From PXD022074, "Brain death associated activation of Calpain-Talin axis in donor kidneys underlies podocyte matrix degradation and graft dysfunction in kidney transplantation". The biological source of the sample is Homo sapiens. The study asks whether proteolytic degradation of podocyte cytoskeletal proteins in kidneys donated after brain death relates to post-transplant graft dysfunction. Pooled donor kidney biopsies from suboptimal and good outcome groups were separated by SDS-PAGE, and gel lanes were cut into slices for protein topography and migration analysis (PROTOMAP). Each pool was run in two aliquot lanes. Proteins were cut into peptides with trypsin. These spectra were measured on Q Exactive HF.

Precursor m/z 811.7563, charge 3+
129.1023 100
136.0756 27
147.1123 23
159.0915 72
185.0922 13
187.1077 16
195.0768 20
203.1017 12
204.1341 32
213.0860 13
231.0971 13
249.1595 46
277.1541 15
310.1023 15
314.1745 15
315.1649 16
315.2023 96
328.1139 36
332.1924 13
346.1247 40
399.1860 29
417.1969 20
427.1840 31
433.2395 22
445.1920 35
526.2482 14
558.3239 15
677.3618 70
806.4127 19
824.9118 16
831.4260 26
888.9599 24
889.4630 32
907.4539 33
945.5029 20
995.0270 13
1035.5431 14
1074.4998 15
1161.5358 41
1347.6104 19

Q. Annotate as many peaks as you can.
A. 129.10 -> y(1)-H2O | 147.11 -> y(1) | 187.11 -> y(2)-NH3 | 203.10 -> a(2) | 204.13 -> y(2) | 213.09 -> b(2)-H2O | 231.10 -> b(2) | 315.16 -> y(3)-NH3 | 328.11 -> b(3)-H2O | 332.19 -> y(3) | 346.12 -> b(3) | 417.20 -> a(4) | 427.18 -> b(4)-H2O | 433.24 -> y(4) | 445.19 -> b(4) | 526.25 -> b(5)-H2O | 677.36 -> y(6) | 824.91 -> y(15)(2+) | 888.96 -> y(16)(2+) | 889.46 -> y(16)(2+)+i | 907.45 -> y(8) | 945.50 -> y(17)(2+) | 995.03 -> y(18)(2+) | 1035.54 -> y(9)

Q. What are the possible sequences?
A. ETDVVLKVDAQEAKTEPFTQGK
Conf.: confident